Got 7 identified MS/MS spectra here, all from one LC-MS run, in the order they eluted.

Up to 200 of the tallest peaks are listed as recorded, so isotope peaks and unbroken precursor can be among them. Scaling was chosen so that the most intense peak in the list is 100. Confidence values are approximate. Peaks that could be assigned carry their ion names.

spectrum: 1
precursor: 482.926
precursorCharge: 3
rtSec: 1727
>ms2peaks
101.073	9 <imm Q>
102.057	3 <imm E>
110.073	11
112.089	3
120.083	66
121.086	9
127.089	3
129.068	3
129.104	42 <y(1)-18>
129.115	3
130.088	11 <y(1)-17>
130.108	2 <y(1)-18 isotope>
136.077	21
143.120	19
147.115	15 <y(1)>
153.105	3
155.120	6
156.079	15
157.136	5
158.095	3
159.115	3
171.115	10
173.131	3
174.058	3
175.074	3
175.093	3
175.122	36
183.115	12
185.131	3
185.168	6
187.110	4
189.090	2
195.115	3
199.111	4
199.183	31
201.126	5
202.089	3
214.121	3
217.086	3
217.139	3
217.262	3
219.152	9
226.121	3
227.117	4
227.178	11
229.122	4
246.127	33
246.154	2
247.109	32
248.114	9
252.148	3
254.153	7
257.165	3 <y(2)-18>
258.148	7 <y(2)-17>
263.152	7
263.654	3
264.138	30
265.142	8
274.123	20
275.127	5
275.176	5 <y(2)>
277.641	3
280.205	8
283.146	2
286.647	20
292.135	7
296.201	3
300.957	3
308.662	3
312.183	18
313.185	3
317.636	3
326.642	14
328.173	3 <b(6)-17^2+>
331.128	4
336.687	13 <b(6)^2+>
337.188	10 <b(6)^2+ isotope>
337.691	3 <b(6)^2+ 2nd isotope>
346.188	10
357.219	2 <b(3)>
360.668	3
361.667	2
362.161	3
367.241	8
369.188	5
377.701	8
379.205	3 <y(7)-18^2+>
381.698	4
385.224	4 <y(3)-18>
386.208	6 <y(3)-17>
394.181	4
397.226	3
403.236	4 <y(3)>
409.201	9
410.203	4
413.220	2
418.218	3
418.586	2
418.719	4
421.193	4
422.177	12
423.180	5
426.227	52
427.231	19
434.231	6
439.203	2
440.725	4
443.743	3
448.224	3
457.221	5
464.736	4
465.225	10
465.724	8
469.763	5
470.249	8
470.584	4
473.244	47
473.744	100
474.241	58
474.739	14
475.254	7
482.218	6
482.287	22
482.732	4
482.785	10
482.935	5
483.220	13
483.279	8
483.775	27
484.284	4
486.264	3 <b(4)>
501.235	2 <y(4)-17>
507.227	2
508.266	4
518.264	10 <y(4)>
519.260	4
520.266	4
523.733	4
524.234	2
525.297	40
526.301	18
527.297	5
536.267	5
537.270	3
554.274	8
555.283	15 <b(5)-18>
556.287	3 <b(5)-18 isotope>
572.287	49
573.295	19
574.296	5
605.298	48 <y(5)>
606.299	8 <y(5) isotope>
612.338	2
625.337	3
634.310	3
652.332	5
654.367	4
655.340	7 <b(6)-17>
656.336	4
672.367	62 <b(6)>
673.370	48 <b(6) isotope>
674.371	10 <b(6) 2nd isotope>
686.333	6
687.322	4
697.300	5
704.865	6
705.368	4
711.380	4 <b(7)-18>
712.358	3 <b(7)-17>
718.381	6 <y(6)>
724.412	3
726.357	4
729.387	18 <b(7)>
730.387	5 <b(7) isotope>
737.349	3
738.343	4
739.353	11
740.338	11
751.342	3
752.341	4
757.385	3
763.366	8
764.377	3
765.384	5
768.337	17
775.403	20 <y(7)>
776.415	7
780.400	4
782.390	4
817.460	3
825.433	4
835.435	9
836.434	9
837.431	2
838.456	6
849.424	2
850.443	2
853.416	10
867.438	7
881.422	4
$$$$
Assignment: KVEESVGLSDQQK, confident
Matched intensity: 22%
Bonds covered: 9 of 12
Protein match: Polysaccharide deacetylase family protein (RAK27_15735, A0AAW9JU72)

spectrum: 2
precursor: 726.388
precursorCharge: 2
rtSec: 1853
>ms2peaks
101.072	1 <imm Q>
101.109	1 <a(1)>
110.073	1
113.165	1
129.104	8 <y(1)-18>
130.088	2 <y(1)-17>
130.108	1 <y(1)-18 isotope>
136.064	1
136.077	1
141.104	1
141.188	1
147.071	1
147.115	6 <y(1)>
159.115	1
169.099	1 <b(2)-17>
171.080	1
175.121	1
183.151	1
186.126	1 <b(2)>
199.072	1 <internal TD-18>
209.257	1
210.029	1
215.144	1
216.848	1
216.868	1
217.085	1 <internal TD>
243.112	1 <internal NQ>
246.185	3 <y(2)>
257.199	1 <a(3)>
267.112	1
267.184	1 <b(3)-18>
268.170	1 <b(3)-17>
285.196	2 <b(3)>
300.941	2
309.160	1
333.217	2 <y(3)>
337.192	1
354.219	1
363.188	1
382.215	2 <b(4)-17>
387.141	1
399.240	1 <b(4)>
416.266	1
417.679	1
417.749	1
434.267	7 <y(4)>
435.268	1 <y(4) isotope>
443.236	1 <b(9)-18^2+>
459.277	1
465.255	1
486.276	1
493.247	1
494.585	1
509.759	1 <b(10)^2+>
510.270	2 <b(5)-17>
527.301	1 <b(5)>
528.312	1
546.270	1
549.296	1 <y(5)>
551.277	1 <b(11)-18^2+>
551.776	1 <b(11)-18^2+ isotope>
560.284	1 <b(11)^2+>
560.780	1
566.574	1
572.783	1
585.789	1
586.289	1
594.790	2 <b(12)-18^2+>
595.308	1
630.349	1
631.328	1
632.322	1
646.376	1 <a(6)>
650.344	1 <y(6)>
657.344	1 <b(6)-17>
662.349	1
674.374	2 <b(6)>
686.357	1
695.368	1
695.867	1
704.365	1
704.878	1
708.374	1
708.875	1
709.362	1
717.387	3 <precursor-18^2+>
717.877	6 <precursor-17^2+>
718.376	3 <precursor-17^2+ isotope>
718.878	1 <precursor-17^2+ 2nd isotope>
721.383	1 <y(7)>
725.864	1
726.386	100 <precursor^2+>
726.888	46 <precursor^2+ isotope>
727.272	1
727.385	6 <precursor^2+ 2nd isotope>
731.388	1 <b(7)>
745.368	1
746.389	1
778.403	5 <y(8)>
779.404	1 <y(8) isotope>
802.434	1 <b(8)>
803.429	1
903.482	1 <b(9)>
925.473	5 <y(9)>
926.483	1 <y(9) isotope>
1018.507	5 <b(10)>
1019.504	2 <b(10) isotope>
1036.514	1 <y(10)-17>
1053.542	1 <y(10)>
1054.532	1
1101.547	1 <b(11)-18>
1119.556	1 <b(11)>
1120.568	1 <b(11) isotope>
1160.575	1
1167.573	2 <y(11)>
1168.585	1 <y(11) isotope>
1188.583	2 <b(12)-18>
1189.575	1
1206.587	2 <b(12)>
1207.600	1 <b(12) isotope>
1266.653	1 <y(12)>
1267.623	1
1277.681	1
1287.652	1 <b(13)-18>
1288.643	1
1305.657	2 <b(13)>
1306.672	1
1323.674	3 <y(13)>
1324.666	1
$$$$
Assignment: KGVNQFGATDTSVK, confident
Matched intensity: 89%
Bonds covered: 13 of 13
Protein match: Uncharacterized protein (RAK27_13545, A0AAW9K8W5)

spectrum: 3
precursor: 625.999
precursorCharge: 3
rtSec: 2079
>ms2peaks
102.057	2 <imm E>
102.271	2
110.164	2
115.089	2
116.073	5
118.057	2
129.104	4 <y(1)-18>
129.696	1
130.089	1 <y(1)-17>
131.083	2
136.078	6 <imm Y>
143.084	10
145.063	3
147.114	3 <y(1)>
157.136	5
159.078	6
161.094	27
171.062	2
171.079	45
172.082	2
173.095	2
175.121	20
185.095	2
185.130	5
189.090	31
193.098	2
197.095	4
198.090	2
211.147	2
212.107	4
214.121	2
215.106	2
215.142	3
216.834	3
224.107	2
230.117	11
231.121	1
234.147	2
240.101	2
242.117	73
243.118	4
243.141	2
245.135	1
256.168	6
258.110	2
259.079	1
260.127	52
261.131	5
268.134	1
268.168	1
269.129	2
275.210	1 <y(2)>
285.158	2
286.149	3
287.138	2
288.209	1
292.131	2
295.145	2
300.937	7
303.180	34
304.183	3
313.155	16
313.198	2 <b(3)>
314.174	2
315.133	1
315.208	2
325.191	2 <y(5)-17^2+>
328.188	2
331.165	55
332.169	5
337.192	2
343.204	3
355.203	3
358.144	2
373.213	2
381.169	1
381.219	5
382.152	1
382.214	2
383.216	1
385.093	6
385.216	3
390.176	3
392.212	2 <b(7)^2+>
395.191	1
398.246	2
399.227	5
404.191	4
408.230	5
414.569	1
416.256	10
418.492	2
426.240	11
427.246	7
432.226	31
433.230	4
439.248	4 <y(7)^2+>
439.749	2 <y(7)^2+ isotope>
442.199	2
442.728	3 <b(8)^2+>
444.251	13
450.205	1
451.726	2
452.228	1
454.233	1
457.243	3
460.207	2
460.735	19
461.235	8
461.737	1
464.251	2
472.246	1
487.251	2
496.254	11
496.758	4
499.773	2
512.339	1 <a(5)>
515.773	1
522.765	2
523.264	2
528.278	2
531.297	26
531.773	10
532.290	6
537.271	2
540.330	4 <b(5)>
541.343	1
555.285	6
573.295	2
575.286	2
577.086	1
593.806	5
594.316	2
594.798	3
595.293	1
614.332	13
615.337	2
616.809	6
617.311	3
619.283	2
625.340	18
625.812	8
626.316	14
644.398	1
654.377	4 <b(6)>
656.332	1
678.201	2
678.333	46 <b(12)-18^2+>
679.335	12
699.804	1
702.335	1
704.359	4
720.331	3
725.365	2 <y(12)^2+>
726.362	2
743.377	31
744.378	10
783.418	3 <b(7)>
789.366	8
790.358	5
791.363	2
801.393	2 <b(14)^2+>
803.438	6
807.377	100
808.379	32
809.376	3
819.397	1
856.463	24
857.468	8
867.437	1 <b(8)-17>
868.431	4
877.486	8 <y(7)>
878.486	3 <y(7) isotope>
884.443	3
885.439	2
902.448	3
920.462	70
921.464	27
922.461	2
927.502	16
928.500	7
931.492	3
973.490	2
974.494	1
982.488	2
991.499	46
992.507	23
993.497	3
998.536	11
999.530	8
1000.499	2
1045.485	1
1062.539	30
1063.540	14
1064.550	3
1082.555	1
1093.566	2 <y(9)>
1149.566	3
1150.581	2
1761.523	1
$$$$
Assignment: RGVNLNETDPNYDLKK, probable
Matched intensity: 7%
Bonds covered: 9 of 15
Protein match: Anaerobic ribonucleoside-triphosphate reductase (nrdD, A0AAW9K2U6)
Apparently also in the isolation window: TSAALEM[Oxidation]VEQR (2+), giving y(1) 175.121, b(2) 189.090, b(3) 260.127, y(2) 303.180, b(4) 331.165, y(3) 432.226, b(5) 444.251, y(4) 531.297, b(6) 573.295, b(7) 720.331, y(6) 807.377, b(8) 819.397, y(7) 920.462, y(8) 991.499, y(9) 1062.539, y(10) 1149.566

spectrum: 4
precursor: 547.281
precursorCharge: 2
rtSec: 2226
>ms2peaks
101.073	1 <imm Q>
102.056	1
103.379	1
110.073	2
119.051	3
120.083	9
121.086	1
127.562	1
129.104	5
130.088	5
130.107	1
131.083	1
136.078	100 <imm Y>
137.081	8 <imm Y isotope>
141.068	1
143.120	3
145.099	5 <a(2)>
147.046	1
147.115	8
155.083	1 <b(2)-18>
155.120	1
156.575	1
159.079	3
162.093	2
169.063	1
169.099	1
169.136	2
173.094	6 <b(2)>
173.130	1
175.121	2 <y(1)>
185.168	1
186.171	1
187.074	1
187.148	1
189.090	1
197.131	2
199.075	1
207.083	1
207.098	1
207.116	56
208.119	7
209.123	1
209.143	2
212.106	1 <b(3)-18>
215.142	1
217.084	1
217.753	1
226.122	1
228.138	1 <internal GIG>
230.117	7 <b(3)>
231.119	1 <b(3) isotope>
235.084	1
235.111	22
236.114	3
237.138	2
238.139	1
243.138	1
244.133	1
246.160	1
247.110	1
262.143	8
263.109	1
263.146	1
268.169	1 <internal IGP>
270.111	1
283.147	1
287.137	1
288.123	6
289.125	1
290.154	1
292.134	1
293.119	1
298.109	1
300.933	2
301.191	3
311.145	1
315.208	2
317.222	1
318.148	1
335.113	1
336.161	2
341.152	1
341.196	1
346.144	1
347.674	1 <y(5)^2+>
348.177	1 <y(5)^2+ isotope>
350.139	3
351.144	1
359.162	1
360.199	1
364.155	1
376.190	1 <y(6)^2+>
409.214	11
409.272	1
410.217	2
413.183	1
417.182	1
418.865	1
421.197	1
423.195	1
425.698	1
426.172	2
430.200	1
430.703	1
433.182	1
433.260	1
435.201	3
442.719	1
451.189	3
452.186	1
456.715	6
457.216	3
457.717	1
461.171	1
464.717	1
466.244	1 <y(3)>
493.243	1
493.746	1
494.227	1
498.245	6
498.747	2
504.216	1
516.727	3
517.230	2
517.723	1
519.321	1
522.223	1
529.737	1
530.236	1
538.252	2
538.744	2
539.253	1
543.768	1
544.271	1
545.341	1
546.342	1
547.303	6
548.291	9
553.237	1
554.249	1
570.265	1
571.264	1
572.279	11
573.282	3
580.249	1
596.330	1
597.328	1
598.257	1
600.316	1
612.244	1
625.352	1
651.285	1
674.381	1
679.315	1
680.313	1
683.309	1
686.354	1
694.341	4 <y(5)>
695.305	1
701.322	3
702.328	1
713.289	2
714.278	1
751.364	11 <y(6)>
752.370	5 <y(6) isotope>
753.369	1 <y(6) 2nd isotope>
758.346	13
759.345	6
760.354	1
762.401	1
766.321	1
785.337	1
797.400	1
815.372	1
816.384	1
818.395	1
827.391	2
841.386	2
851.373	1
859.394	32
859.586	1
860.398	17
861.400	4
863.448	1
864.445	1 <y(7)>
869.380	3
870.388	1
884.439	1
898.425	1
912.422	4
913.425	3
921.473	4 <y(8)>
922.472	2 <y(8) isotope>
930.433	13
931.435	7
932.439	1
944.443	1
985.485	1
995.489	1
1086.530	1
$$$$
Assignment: TAGIGPMYQR, probable
Matched intensity: 26%
Bonds covered: 6 of 9
Protein match: Peptide ABC transporter substrate-binding protein (RAK27_15790, A0AAW9JWV7)

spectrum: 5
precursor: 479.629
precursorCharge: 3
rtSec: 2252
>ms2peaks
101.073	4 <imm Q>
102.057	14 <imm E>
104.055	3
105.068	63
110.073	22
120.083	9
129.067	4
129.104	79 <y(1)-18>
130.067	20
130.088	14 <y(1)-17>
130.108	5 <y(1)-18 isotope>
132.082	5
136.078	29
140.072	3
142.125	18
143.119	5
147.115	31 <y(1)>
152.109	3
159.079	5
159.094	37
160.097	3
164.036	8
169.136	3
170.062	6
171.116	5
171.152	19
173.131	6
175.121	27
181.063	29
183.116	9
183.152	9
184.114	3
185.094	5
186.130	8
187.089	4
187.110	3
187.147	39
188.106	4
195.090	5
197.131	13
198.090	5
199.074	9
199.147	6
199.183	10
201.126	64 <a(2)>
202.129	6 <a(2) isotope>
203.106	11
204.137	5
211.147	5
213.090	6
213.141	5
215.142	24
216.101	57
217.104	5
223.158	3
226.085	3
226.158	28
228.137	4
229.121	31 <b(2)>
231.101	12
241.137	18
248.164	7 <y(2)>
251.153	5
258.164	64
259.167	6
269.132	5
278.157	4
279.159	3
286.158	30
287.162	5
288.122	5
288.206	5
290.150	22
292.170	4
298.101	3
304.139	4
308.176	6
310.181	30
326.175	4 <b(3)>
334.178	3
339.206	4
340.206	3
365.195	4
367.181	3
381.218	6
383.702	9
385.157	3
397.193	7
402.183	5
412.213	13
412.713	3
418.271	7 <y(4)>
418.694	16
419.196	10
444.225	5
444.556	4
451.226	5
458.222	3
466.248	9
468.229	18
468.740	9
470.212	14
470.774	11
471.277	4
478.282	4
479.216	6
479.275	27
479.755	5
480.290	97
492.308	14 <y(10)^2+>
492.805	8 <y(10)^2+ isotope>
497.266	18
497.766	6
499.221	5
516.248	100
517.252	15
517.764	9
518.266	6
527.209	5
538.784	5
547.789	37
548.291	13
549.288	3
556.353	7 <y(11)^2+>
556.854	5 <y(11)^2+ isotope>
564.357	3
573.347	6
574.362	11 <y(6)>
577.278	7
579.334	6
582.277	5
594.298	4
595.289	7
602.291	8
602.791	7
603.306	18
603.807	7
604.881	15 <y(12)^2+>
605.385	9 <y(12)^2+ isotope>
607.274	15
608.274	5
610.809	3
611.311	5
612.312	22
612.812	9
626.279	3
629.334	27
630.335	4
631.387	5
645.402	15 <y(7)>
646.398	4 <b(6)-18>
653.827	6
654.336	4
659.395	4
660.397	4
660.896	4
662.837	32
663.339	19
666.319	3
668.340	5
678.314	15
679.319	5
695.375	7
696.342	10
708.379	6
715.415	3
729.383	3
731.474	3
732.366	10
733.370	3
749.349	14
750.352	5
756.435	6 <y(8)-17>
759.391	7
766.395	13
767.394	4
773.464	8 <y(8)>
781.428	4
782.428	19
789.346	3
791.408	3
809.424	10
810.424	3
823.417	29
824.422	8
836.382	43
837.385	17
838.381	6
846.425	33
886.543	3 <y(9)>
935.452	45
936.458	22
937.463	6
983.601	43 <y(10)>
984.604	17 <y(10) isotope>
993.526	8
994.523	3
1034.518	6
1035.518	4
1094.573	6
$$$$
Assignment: VEPKPIQAGVGLTK, probable
Matched intensity: 18%
Bonds covered: 10 of 13
Protein match: Gfo/Idh/MocA family oxidoreductase (RAK27_01705, A0AAW9JLF0)
Apparently also in the isolation window: ITETGLGHIPEDR (3+), giving y(1) 175.121, b(2) 215.142, y(2) 290.150, y(3) 419.196, y(4) 516.248, y(5) 629.334, y(6) 766.395, b(8) 809.424, y(7) 823.417, y(9) 993.526, y(10) 1094.573

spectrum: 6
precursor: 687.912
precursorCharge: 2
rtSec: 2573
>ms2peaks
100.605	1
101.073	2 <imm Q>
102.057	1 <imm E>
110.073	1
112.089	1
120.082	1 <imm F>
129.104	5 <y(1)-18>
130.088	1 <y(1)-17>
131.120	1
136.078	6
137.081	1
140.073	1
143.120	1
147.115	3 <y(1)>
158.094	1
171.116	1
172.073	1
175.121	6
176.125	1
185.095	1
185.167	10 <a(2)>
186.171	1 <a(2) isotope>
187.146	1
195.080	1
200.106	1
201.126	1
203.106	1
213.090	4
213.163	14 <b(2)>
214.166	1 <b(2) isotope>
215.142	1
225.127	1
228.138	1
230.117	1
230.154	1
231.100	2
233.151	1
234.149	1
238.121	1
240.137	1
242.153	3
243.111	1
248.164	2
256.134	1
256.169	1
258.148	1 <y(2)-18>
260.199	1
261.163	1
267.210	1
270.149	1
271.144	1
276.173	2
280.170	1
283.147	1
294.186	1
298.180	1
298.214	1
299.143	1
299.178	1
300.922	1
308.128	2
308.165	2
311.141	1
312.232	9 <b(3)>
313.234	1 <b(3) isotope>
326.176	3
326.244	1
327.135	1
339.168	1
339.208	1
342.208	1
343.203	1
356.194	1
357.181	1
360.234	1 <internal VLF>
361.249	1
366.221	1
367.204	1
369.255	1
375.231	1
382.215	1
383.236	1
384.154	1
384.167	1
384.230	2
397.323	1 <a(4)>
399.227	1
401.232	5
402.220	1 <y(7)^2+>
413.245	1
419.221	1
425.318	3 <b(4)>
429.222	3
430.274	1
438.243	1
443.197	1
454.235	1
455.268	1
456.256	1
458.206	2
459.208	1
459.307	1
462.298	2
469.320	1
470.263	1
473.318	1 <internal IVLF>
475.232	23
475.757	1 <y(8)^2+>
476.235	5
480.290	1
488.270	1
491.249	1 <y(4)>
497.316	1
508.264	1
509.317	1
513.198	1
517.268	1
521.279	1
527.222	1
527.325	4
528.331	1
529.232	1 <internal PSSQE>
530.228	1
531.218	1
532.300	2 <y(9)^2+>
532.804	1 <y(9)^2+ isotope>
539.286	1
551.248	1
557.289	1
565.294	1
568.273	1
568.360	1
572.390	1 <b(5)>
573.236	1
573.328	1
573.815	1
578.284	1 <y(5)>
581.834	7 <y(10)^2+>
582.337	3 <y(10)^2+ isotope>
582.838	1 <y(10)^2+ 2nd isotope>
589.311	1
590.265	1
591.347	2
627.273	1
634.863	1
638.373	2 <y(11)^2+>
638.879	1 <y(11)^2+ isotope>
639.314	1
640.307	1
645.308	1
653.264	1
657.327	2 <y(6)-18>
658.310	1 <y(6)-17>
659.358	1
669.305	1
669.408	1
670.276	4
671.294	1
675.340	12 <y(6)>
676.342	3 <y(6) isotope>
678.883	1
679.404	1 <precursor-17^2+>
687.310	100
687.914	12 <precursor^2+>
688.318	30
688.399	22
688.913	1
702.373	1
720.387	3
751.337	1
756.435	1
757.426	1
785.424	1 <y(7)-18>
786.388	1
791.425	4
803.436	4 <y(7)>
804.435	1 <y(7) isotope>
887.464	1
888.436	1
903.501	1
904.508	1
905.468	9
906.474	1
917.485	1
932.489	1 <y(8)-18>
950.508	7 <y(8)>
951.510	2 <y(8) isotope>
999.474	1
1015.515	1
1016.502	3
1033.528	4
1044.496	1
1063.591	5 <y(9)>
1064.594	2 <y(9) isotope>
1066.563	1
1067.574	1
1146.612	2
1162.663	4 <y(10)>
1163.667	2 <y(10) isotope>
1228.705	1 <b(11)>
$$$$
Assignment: VIVLFKPSSQEK, confident
Matched intensity: 28%
Bonds covered: 9 of 11
Protein match: Ribosome assembly RNA-binding protein YhbY (yhbY, A0AAW9K685)
Apparently also in the isolation window: ETLQNAEETLTK (2+), giving b(2) 231.100, y(2) 248.164, y(3) 361.249, y(4) 462.298, y(5) 591.347, y(6) 720.387, y(7) 791.425, y(8) 905.468, y(9) 1033.528, y(10) 1146.612

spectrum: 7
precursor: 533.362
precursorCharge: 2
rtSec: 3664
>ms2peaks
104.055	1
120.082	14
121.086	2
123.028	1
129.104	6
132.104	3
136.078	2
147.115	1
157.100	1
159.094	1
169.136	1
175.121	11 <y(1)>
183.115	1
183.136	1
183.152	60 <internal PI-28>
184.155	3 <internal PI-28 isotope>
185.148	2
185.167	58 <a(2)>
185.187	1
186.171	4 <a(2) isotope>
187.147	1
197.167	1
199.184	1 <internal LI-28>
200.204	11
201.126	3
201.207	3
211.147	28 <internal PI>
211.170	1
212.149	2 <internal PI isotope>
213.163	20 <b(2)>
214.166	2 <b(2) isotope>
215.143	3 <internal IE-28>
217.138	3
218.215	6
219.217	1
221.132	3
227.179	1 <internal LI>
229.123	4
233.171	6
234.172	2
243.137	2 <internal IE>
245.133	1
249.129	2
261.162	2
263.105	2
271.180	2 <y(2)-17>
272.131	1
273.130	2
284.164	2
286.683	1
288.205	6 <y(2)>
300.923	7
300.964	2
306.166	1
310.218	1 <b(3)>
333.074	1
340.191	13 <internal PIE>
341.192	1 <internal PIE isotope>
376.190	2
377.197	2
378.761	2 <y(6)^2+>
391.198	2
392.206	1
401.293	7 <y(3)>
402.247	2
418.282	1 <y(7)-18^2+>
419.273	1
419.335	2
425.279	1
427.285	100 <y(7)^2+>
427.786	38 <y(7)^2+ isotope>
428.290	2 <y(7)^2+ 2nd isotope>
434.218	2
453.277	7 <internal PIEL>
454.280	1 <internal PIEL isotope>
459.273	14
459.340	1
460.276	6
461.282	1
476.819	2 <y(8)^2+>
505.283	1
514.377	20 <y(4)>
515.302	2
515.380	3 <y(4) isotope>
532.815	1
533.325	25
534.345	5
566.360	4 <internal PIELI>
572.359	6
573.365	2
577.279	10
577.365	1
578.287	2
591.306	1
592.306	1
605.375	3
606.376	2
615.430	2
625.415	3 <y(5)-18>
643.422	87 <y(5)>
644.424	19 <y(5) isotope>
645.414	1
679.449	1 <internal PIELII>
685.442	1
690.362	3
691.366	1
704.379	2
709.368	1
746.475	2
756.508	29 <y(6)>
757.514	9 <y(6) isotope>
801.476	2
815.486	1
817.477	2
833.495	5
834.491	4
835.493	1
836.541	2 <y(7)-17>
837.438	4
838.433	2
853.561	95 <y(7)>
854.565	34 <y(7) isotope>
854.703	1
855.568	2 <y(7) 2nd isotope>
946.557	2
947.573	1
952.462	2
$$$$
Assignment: IVPIELIIR, confident
Matched intensity: 73%
Bonds covered: 8 of 8
Protein match: GntR family transcriptional regulator (RAK27_10330, A0AAW9JUV6)

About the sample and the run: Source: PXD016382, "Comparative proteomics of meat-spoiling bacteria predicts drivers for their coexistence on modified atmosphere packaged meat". Experimental condition: material: bacterial cells; medium: meat simulation medium; time: exponential growth phase. enzyme=trypsin. Instrument: Q Exactive HF-X; fragmentation: HCD.